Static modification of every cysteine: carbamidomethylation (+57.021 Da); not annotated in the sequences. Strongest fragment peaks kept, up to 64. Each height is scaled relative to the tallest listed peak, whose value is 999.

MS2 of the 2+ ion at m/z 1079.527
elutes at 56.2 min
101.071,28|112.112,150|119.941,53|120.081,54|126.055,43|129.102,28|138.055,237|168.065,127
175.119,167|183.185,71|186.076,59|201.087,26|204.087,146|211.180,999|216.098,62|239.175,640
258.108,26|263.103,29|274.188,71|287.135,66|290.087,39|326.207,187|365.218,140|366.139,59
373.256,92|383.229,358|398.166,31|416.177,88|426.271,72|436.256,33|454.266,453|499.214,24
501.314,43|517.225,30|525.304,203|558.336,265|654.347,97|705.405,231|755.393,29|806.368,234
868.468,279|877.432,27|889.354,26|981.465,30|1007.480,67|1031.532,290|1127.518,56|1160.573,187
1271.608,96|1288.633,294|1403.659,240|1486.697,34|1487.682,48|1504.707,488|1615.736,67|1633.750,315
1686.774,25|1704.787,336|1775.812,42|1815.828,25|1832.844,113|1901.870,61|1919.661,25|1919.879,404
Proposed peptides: {"(+26)-IVSGAAETDQEYYFGQVVR": "fairly confident, 85%"}
Modified residues: an acetaldehyde adduct on the N-terminus
Backbone bonds with an ion: 17 of 18
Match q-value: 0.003
From protein: Complement factor H (Cfh, P06909)
Position in protein: 157-175
Species: Mus musculus
Precursor neutral mass: 2157.039 Da
Marked peaks: immonium Q 101.07, a1 112.11, immonium F 120.08, y1 175.12, internal-AE 201.09, a2 211.18, internal-SGA 216.10, b2 239.18, internal-QE 258.11, y2 274.19, internal-SGAA 287.14, b3 326.21, b4-H2O 365.22, y3 373.26, b4 383.23, a5 426.27, b5-H2O 436.26, b5 454.27, y4 501.31, b6 525.30, y5 558.34, b7 654.35, y6 705.41, b8 755.39, y7 868.47, y8 1031.53, b11 1127.52, y9 1160.57, y10-NH3 1271.61, y10 1288.63, y11 1403.66, y12-H2O 1486.70, y12-NH3 1487.68, y12 1504.71, y13-H2O 1615.74, y13 1633.75, y14-H2O 1686.77, y14 1704.79, y15 1775.81, y16-NH3 1815.83, y16 1832.84, y17-H2O 1901.87, y17 1919.88

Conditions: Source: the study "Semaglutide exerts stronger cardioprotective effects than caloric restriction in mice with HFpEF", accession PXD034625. Organism(s): Mus musculus. Conditions of this sample: material: blood plasma. The digest was prepared with trypsin. Precursors were fragmented using HCD.